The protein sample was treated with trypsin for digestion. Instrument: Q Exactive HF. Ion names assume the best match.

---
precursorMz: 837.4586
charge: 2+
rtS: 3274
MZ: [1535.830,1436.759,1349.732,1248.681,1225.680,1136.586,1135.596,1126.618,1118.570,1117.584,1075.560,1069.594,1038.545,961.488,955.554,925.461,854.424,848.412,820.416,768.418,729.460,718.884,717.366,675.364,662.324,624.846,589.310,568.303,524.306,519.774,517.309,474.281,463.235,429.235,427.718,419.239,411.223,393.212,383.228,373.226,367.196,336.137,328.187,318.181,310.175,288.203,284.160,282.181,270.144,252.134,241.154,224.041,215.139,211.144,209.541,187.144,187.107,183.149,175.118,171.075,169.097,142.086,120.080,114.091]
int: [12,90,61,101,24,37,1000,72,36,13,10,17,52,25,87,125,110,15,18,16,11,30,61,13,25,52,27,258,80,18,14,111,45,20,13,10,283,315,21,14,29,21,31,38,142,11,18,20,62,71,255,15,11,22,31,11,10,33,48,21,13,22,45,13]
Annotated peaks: {"955.554": "y9+", "1126.618": "y11+", "175.118": "y1+", "120.080": "F immonium", "318.181": "b3+", "1225.680": "y12+", "1069.594": "y10+", "517.309": "y5+", "729.460": "y7+"}
Interpretation: IGFMVGNPELVSALAR (0.90)
Mods: none
Chemical formula: C75H124N20O21S
Theoretical neutral mass: 1672.8971 Da
Error: +3.3 ppm
Cleavages seen: 8 of 15
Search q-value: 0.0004
Measured neutral mass: 1672.903 Da
Order not shown by the fragments: I1-F3, P8-E9, L10-V11, S12-A15